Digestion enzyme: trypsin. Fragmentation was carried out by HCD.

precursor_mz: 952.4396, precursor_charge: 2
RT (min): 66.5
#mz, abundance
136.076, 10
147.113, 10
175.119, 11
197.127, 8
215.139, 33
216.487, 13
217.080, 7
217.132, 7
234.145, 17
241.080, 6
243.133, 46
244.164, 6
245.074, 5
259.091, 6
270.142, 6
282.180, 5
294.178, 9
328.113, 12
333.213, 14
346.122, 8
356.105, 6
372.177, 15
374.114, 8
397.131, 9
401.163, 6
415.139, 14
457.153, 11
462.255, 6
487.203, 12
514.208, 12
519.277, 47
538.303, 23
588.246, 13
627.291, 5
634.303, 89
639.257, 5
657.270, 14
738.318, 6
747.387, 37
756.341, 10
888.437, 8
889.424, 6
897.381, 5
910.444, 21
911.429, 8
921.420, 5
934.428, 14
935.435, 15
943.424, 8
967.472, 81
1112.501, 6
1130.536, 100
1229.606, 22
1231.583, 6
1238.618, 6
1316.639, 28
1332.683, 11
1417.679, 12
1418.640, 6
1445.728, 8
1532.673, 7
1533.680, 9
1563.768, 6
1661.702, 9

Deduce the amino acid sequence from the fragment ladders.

The neutral mass of the precursor (m/z 952.4396, 2+) is 1902.865 Da.

y ladder from the C-terminus, baseline water + proton = 19.018:
y1 147.113: +128.095 = K
y2 234.145: +87.032 = S
y3 333.213: +99.068 = V
y4 462.255: +129.042 = E
y5 519.277: +57.022 = G
y6 634.303: +115.026 = perhaps D
y7 747.387: +113.084 = L/I
y8 910.444: +163.057 = Y
y9 967.472: +57.028 = G
y10 1130.536: +163.064 = Y
y11 1229.606: +99.070 = V
y12 1316.639: +87.033 = S
y13 1417.679: +101.040 = T
What remains between the final y ion and the whole peptide (MH+)? 486.19 = a gap, not read here

Beginning at a proton (1.007), read the b ions from the N-terminus:
b2 243.133: +242.126 = maybe E + L/I, or K + N; order not shown
b3 372.177: +129.044 = E
b4 487.203: +115.026 = D
b5 588.246: +101.043 = T

These steps get as far as (242.126 Da)EDTSVYGYL(115.026 Da)GEVSK, leaving the gaps open. Any L could be I.

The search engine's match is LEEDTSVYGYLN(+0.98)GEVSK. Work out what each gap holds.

LE weighs 242.127, for the gap of 242.126.
N(+0.98) weighs 115.027, for the gap of 115.026.
The whole peptide comes to 1902.873 Da, against 1902.865 measured.

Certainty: fairly high, 90%
Labelled peaks:
m/z 136.076: Imm-Y
m/z 147.113: y1
m/z 215.139: a2
m/z 217.080: int DT
m/z 234.145: y2
m/z 241.080: int EE-18
m/z 243.133: b2
m/z 259.091: int EE
m/z 328.113: int EDT-18
m/z 333.213: y3
m/z 346.122: int EDT
m/z 372.177: b3
m/z 462.255: y4
m/z 487.203: b4
m/z 519.277: y5
m/z 588.246: b5
m/z 634.303: y6
m/z 657.270: b6-18
m/z 747.387: y7
m/z 756.341: b7-18
m/z 910.444: y8
m/z 967.472: y9
m/z 1130.536: y10
m/z 1229.606: y11
m/z 1316.639: y12
m/z 1417.679: y13